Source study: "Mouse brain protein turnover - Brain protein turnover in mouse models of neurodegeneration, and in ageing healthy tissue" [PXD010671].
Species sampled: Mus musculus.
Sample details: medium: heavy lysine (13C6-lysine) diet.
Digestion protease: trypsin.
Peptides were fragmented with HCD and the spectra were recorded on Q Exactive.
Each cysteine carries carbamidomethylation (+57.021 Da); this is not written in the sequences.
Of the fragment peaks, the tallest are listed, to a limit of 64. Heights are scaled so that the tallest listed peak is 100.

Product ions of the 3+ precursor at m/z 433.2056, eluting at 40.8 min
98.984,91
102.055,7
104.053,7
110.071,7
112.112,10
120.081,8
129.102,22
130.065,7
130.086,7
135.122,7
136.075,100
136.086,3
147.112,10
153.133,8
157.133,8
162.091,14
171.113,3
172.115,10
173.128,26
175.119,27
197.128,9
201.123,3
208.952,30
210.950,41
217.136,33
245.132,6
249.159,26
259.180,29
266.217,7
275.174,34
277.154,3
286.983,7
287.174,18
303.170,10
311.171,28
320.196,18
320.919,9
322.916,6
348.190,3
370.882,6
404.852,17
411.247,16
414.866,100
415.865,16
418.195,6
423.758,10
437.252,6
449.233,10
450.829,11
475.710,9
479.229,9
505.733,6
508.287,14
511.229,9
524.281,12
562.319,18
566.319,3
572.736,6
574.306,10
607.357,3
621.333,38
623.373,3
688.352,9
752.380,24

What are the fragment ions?
175.119 (y1) | 411.247 (y3) | 574.306 (y4) | 688.352 (y5) | 418.195 (y6²⁺) | 475.710 (y7²⁺) | 511.229 (y8²⁺) | 277.154 (b2) | 348.190 (b3) | 479.229 (y8-CH4SO²⁺) | 249.159 (a2) | 320.196 (a3) | 104.053 (imm M) | 110.071 (imm H) | 136.075 (imm Y)

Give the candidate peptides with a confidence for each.
YLADM[Oxidation]NYVHR
Confidence: high, 99%
Other candidates: n/a

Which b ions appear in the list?
b2 and b3.

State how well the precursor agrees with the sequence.
Error +2.2 ppm vs. calculated m/z 433.2046.

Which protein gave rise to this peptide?
Ephrin type-B receptor 2 (Ephb2, P54763), residues 736 to 745.